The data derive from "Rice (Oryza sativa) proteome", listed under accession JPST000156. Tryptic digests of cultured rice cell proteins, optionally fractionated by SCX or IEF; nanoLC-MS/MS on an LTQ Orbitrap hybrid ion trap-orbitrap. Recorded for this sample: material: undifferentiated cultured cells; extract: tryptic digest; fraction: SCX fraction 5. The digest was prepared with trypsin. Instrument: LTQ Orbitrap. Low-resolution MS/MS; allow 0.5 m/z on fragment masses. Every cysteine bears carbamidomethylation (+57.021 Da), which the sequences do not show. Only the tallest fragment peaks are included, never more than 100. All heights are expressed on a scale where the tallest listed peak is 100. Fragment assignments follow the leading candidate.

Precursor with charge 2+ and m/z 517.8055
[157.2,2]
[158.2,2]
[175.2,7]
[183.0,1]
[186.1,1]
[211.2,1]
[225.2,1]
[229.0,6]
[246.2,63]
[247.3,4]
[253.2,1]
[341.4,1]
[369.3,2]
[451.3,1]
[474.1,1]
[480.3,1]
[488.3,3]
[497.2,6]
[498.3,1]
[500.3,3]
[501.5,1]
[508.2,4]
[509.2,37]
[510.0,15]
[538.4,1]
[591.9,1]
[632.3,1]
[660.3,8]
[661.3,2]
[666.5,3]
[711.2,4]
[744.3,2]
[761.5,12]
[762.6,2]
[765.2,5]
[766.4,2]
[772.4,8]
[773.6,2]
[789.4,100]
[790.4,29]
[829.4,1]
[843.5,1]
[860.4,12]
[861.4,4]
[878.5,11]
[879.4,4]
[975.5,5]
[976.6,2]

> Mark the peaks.
175.2,y1 +R
246.2,y2 +A
765.2,y6
878.5,y7 +I
369.3,b3 +RIV
497.2,b4 +Q
660.3,b5 +Y
789.4,b6 +E
860.4,b7 +A
158.2,y1-NH3
229.0,y2-NH3
772.4,b6-NH3
761.5,a6
509.2,precursor-H2O²⁺
498.3,b4 13C
661.3,b5 13C
766.4,y6 13C
773.6,b6-NH3 13C
790.4,b6 13C
879.4,y7 13C

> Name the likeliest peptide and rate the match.
1. RIVQYEAR, probability 99%

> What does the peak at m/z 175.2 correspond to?
m/z 175.2 = y1; the last residue (R), charge 1+.

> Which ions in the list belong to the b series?
b3, b4, b5, b6 and b7.